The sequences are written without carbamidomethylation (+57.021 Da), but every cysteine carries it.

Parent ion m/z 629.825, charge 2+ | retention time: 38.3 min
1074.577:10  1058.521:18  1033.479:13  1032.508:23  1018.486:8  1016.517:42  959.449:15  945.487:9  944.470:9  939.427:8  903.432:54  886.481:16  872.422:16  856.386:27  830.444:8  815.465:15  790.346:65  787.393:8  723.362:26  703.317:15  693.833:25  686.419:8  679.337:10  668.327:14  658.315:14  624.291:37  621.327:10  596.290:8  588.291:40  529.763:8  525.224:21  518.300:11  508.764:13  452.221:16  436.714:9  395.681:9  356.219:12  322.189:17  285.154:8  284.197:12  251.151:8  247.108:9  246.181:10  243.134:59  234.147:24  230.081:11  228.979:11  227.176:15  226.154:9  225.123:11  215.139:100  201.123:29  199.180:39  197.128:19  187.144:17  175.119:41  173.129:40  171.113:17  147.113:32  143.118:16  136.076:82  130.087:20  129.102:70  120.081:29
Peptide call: EILLSDHEFR - 0.99
Modifications: none
Calculated mass: 1257.6354 Da
Bonds covered: 7 of 9
Order taken from the database: E1-I2, H7-E8
Explained peaks: 175.119 y1 | 322.189 y2 | 588.291 y4 | 703.317 y5 | 790.346 y6 | 395.681 y6 2+ | 903.432 y7 | 452.221 y7 2+ | 1016.517 y8 | 508.764 y8 2+ | 243.134 b2 | 356.219 b3 | 225.123 b2-H2O | 215.139 a2 | 120.081 imm. F

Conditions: Conditions of this sample: organism: Metallosphaera javensis and Candidatus Micrarchaeota ARM-1; material: whole cells; treatment: co-culture with symbiont ARM-1. The sample was digested using trypsin. Spectra were acquired by HCD fragmentation; the instrument was Orbitrap Exploris 480.